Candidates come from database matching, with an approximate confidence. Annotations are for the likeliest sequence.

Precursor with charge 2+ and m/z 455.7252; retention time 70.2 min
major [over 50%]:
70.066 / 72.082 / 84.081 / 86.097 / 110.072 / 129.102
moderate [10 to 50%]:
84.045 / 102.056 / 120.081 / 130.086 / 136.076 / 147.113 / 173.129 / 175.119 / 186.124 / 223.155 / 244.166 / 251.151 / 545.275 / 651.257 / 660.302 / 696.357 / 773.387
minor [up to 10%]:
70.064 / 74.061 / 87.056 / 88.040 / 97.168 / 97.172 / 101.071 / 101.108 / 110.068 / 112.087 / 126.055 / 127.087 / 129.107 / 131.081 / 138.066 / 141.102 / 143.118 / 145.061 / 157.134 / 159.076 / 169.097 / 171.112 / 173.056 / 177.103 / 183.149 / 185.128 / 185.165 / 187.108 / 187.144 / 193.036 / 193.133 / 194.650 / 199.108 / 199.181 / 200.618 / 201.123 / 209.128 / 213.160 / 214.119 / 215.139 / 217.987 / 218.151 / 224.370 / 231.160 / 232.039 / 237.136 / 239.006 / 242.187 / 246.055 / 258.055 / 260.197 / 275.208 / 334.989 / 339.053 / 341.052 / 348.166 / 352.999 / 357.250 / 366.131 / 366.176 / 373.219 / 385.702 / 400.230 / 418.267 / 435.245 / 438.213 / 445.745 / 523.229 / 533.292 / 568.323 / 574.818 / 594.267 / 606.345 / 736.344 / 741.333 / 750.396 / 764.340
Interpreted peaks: y1 +K (147.11), y2 +L (260.20), y4 +C[Nethylmaleimide]G (545.28), y5 +D (660.30), y6 +I (773.39), b2 +HI (251.15), b3 +D (366.18), b5 +C[Nethylmaleimide]G (651.26), b6 +L (764.34), y1-H2O (129.10), y1-NH3 (130.09), y2-H2O (242.19), b3-H2O (348.17), a2 (223.16), a6 (736.34), immonium K-NH3 (84.08), immonium L/I (86.10), immonium D (88.04), immonium K (101.11), immonium H (110.07)
Possible sequences:
1. HIDC[Nethylmaleimide]GLK: high, 99%
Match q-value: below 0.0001 | Observed mass: 909.436 Da

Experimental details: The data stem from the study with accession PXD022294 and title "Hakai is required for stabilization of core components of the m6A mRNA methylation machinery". Sample organism: Drosophila melanogaster. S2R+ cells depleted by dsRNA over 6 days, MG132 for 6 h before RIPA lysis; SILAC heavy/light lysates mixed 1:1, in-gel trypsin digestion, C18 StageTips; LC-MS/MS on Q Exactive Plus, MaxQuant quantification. The sample: strain: S2R+; material: cells; genotype: control knockdown (lacZ dsRNA). Digestion protease: trypsin. Precursors were fragmented using HCD; instrument: Q Exactive Plus.